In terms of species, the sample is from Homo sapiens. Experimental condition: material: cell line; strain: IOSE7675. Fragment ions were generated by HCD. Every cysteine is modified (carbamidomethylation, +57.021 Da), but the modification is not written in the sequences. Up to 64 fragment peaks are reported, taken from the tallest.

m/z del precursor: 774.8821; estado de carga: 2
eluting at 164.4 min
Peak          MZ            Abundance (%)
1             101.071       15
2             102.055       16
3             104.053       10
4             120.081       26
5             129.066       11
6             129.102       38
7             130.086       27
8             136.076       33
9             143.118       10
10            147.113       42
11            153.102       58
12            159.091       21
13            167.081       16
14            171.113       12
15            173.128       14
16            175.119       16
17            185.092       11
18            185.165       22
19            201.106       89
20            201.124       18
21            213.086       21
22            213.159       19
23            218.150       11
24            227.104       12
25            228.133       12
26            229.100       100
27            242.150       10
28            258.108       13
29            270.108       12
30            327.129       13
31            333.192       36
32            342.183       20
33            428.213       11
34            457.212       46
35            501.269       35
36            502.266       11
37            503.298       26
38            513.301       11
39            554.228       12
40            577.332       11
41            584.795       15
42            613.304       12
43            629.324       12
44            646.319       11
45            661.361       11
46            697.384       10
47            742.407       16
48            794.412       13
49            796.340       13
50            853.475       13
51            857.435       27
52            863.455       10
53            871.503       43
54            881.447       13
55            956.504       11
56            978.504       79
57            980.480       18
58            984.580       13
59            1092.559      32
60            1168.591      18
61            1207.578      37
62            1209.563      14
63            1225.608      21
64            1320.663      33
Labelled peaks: 101.071: immonium Q | 104.053: immonium M | 129.102: y1-H2O | 130.086: y1-NH3 | 136.076: immonium Y | 143.118: internal GI-CO | 147.113: y1 | 159.091: immonium W | 167.081: internal PS-H2O | 171.113: internal GI | 185.092: internal PS | 201.106: a2 | 229.100: b2 | 327.129: internal DNP | 333.192: y2 | 342.183: b3 | 457.212: b4 | 503.298: y4 | 554.228: b5-NH3 | 646.319: internal PSYQGI | 794.412: y6 | 863.455: y7-H2O | 881.447: y7 | 978.504: y8 | 1092.559: y9 | 1207.578: y10 | 1320.663: y11
Peptide matches:
* PMIDNPSYQGIWK (0.99)
Modifications: none | Calculated monoisotopic mass: 1547.7442 Da | Mass error: +3.5 ppm | From protein: Calnexin (CANX, P27824) | Location: 386-398